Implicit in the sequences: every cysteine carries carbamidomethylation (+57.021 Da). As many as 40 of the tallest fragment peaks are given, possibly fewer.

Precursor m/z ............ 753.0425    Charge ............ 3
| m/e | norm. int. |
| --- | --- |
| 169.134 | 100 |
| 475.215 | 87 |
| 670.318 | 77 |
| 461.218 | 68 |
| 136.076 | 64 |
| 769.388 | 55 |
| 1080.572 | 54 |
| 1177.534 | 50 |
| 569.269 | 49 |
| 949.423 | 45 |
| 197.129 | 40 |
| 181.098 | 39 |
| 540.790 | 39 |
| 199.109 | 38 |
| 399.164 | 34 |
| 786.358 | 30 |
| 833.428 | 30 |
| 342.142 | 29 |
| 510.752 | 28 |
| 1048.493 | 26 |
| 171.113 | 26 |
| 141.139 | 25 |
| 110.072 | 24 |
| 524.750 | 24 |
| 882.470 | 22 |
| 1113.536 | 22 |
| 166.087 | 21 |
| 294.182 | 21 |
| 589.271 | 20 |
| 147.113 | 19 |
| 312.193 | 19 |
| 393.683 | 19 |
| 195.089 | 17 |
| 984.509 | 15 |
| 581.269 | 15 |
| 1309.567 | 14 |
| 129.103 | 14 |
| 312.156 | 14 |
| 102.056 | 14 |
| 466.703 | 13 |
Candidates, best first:
#1 VM(+15.99)DRPGNYVEPTIVTGLGHDA (99%)
Modified residues: oxidation on M2
Formula: C97H153N27O33S
Precursor error: +9.4 ppm
Bonds covered: 10 of 20
Organism: Homo sapiens
Precursor neutral mass: 2256.106 Da
Order not fixed by the main ion series: V1-N7, P11-T12, G16-L17, H19-A21
Fragment assignments: y3 = 342.142 | y4 = 399.164 | y6 = 569.269 | y7 = 670.318 | y8 = 769.388 | y9 = 882.470 | y11 = 1080.572 | y11^2 = 540.790 | b7 = 786.358 | b7^2 = 393.683 | b8 = 949.423 | b8^2 = 475.215 | b9 = 1048.493 | b9^2 = 524.750 | b10 = 1177.534 | b10^2 = 589.271 | b8-NH3^2 = 466.703 | b10-CH4SO = 1113.536 | int(GL) = 171.113 | int(PT-H2O) = 181.098 | int(GH) = 195.089 | int(PT) = 199.109 | int(PTI-H2O) = 294.182 | int(PTI) = 312.193 | imm. E = 102.056 | imm. H = 110.072 | imm. Y = 136.076

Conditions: The origin of the sample is Homo sapiens. Sample conditions: method: Q Exactive, LC-MS/MS. The peptide ions were fragmented by HCD.